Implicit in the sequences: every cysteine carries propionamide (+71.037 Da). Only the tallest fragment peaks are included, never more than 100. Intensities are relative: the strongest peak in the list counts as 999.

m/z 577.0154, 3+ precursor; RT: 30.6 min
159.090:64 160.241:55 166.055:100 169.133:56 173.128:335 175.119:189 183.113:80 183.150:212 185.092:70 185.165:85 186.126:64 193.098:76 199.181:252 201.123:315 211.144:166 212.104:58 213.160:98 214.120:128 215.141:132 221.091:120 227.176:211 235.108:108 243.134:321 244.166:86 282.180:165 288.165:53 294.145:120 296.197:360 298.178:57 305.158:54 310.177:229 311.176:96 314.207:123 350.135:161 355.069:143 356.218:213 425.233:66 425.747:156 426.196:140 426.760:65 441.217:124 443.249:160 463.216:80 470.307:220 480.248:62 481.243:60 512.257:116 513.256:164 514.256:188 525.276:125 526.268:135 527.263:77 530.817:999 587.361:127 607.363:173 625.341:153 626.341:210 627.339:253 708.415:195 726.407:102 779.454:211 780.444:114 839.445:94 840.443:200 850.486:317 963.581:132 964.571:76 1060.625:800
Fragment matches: y_1 +R (175.119), y_4 +PVV (470.307), y_5 +H (607.363), y_6 +T (708.415), y_7 +A (779.454), y_8 +A (850.486), y_8^2 (425.747), y_9 +L (963.581), y_10 +P (1060.625), y_10^2 (530.817), y_11^2 +I (587.361), b_2 +IS (201.123), b_3 +L (314.207), b_2-18 (183.113), b_3-18 (296.197), a_2 (173.128), internal IP-28 (183.150), internal LL-28 (199.181), internal IP (211.144), internal LE-28 (215.141), internal LL (227.176), internal LE (243.134), internal PLA (282.180), internal LLE (356.218), internal SLLE (443.249)
Candidate peptides: {"ISLLEIPLAATHPVVR": "99%"}
Mods: none | Chemical formula: C80H137N21O21 | Error: -3.1 ppm | Observed mass: 1728.024 Da | Peptide ends: one end was not made by the enzyme | Stretches of unproven order: I1-S2, L4-E5, P13-V15

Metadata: Protease: trypsin. The peptide ions were fragmented by HCD; the mass spectrometer was Orbitrap Exploris 240.